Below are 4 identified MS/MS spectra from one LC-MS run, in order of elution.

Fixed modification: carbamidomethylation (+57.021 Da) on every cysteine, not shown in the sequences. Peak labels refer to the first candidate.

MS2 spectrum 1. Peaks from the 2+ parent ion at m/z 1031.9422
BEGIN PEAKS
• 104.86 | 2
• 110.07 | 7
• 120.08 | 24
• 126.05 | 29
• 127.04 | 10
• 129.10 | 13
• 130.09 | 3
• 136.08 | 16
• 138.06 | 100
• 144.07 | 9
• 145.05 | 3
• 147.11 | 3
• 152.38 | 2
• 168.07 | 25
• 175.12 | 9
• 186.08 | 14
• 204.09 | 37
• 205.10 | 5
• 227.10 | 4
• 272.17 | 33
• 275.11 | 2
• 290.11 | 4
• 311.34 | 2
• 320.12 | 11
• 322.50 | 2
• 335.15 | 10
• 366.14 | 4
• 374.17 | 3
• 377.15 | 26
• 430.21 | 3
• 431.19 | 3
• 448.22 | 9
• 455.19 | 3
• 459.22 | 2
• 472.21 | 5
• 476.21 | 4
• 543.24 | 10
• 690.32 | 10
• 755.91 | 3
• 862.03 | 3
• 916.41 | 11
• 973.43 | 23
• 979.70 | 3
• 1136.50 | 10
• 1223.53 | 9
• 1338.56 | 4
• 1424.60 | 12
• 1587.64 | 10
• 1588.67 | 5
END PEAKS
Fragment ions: 175.12 y1 +R, 335.15 y2 +C, 472.21 y3 +H, 543.24 y4 +A, 690.32 y5 +F, 916.41 y7 +PE, 973.43 y8 +G, 1136.50 y9 +Y, 1223.53 y10 +S, 1424.60 y12 +SN, 1587.64 y13 +Y, 320.12 b3 +DGF, 377.15 b4 +G, 476.21 b5 +V, 455.19 y3-NH3, 448.22 a5, 374.17 int(PEF), 431.19 int(GPEF), 110.07 Imm-H, 120.08 Imm-F, 136.08 Imm-Y
Best match: DGFGVYSNSYGPEFAHCR - confident
Formula: C91H123N25O29S
Precursor mass error: +2.9 ppm
Protein match: Nicastrin (NCSTN, Q92542)
Order not shown by the fragments: D1-F3, S7-N8, P12-E13

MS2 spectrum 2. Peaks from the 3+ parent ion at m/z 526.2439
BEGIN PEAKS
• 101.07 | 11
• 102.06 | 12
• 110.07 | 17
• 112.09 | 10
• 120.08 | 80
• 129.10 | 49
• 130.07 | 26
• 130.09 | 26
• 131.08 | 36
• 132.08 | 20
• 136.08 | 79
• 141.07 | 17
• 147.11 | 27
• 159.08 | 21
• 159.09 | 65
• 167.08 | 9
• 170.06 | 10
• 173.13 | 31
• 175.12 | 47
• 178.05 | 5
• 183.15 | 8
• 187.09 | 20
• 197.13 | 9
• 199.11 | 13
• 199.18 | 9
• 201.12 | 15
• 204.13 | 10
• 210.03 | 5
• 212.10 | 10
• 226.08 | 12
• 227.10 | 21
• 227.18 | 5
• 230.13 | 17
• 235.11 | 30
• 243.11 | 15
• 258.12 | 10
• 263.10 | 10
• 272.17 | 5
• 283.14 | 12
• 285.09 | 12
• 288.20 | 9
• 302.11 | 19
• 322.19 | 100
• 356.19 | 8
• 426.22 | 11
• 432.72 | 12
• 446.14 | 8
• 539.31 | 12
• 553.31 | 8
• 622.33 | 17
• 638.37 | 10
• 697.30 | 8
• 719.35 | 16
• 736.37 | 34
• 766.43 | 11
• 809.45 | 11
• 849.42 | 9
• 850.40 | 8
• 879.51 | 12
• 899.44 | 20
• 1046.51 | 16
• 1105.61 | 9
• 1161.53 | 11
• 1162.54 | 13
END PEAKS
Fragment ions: 175.12 y1 +R, 322.19 y2 +F, 622.33 y5 +GKD, 736.37 y6 +N, 899.44 y7 +Y, 1046.51 y8 +F, 1161.53 y9 +D, 159.08 b2 +AS, 719.35 y6-NH3, 141.07 b2-H2O, 212.10 b3-H2O, 131.08 a2, 230.13 int(AW-CO), 235.11 int(DF-CO), 258.12 int(AW), 263.10 int(DF), 302.11 int(WD), 112.09 Imm-R-NH3, 120.08 Imm-F, 136.08 Imm-Y, 159.09 Imm-W, 1162.54 y9 isotope
Best match: ASAWDFYNGKDFR - confident
Formula: C73H97N19O21
Precursor mass error: -0.5 ppm
Protein match: Angiotensin-converting enzyme (ACE, P12821)
Order not shown by the fragments: A1-S2, A3-W4, G9-D11

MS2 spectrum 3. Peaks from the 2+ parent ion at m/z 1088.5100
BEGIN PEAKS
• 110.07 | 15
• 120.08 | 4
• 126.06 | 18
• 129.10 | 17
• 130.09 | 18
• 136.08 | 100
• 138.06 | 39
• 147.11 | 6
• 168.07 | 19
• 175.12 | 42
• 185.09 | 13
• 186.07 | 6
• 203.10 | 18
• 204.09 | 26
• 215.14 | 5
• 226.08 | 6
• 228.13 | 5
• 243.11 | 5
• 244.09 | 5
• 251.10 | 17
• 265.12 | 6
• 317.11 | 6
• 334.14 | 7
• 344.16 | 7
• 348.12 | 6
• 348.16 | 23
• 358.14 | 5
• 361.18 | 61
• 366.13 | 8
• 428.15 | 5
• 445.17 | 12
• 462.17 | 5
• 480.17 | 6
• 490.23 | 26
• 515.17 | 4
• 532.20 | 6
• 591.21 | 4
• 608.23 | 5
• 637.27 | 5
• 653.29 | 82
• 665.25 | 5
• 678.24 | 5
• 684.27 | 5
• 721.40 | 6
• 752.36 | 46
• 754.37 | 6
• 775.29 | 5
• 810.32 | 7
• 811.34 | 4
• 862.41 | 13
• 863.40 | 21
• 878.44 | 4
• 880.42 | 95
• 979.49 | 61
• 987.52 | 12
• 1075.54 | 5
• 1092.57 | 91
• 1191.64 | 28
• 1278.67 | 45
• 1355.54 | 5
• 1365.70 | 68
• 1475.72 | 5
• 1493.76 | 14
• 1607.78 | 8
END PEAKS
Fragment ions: 175.12 y1 +R, 361.18 y3 +GE, 490.23 y4 +E, 653.29 y5 +Y, 752.36 y6 +V, 880.42 y7 +Q, 979.49 y8 +V, 1092.57 y9 +L, 1191.64 y10 +V, 1278.67 y11 +S, 1365.70 y12 +S, 1493.76 y13 +Q, 203.10 b2 +TT, 810.32 b7, 344.16 y3-NH3, 862.41 y7-H2O, 863.40 y7-NH3, 1075.54 y9-NH3, 185.09 b2-H2O, 348.16 b3-H2O, 665.25 b6-NH3, 228.13 int(VQ), 243.11 int(NQ), 251.10 int(YS), 265.12 int(TY), 317.11 int(SDN), 348.12 int(YSD-H2O), 358.14 int(DNQ), 366.13 int(YSD), 445.17 int(SDNQ), 480.17 int(YSDN), 136.08 Imm-Y
Best match: TTYSDNQSSVLVQVYEGER via the M+1 peak - fairly confident
Formula: C92H143N25O36
Protein match: Heat shock-related 70 kDa protein 2 (HSPA2, P54652)
Order not shown by the fragments: Y3-N6, G17-E18

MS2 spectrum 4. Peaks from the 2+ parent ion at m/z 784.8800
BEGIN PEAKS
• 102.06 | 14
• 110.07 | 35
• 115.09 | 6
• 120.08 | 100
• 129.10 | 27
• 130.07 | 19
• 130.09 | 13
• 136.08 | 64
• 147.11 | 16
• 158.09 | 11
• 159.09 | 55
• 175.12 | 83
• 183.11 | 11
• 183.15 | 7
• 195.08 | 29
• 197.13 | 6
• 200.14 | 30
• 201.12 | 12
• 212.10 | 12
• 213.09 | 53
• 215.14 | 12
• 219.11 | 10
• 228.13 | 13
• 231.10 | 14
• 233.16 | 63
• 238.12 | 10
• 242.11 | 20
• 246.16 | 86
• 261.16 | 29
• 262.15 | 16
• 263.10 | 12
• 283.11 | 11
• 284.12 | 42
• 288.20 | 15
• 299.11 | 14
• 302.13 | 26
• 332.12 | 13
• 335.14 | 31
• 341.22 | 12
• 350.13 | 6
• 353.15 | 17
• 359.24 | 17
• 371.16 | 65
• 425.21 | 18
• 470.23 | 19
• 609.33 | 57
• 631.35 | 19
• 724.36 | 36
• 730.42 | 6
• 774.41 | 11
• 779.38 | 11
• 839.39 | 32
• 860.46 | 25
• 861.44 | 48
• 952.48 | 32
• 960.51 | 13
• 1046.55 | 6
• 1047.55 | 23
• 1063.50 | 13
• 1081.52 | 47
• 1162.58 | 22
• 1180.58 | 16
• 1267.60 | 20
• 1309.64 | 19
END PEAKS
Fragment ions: 175.12 y1 +R, 262.15 y2 +S, 425.21 y3 +Y, 609.33 y5 +AL, 724.36 y6 +D, 839.39 y7 +D, 952.48 y8 +I, 1081.52 y9 +E, 1180.58 y10 +V, 1267.60 y11 +S, 231.10 b2 +(ac)-ST, 302.13 b3 +A, 158.09 y1-NH3, 1063.50 y9-H2O, 1162.58 y10-H2O, 213.09 b2-H2O, 284.12 b3-H2O, 371.16 b4-H2O, 470.23 b5-H2O, 102.06 a1, 136.08 Imm-Y
Best match: (ac)-STASVEIDDALYSR - fairly confident
Formula: C66H105N17O27
Precursor mass error: +5.6 ppm
Protein match: Ubiquitin-like modifier-activating enzyme 6 (UBA6, A0AVT1)
Order not shown by the fragments: S1-T2, A10-L11

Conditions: The sample material stems from Homo sapiens. Sample details: material: ejaculated spermatozoa. Fragmentation was carried out by HCD.